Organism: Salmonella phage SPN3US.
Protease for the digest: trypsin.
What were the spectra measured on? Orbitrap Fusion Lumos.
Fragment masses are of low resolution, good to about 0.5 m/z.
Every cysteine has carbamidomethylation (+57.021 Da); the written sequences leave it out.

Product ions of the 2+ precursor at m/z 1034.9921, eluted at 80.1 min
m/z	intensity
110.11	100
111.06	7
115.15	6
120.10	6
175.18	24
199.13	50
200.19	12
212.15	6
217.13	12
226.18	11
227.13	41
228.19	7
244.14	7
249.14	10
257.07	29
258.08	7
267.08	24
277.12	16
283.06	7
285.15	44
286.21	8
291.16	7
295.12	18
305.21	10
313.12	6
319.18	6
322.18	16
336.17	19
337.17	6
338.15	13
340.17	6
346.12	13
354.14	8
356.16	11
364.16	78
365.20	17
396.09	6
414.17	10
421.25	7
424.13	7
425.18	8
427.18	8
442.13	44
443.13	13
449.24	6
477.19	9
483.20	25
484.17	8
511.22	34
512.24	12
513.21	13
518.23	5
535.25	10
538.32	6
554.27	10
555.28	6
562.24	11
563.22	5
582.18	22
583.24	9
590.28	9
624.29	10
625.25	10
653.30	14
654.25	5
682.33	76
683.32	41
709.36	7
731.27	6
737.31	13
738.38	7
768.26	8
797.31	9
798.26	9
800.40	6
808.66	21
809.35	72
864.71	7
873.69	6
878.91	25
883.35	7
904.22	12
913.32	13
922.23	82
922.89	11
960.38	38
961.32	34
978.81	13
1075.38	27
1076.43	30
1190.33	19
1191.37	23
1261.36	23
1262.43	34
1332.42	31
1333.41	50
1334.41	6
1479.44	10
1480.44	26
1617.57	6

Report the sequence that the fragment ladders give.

The precursor, m/z 1034.9921 with charge state 2+, has neutral mass 2067.970 Da.

Beginning at water plus a proton (19.018), read the y ions from the C-terminus:
y1 175.18: +156.16 = R
y2 322.18: +147.00 = F
y3 421.25: +99.07 = V
y4 535.25: +114.00 = N
y5 682.33: +147.08 = F
y6 797.31: +114.98 = D
y7 960.38: +163.07 = Y
y8 1075.38: +115.00 = D
y9 1190.33: +114.95 = D
y10 1261.36: +71.03 = A
y11 1332.42: +71.06 = A
y12 1479.44: +147.02 = F
From the end of the y ladder to the whole peptide (MH+): 589.54 = a gap of unknown composition

Beginning at a proton (1.007), read the b ions from the N-terminus:
b2 227.13: +226.12 = possibly E + P, or L/I + L/I (order not shown)
b 590.28: +363.15 = a gap of unknown composition
b 737.31: +147.03 = F

That gives (226.12 Da)(363.15 Da)FAADDYDFNVFR; these steps do not settle the rest.

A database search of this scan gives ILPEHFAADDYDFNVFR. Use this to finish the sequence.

IL accounts for the 226.12 gap (calc. 226.168).
PEH accounts for the 363.15 gap (calc. 363.154).
The whole peptide comes to 2067.969 Da, against 2067.970 measured.

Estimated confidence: near certain, 99%
Fragment ions:
- 175.18: y1
- 322.18: y2
- 421.25: y3
- 535.25: y4
- 682.33: y5
- 797.31: y6
- 960.38: y7
- 1075.38: y8
- 538.32: y8^2+
- 1190.33: y9
- 1261.36: y10
- 1332.42: y11
- 1479.44: y12
- 809.35: y13^2+
- 922.23: y15^2+
- 227.13: b2
- 590.28: b5
- 737.31: b6
- 518.23: y4-NH3
- 731.27: y12-H2O^2+
- 199.13: a2
- 425.18: a4
- 562.24: a5
- 709.36: a6
- 110.11: Imm-H
- 120.10: Imm-F
- 683.32: y5 13C
- 738.38: b6 13C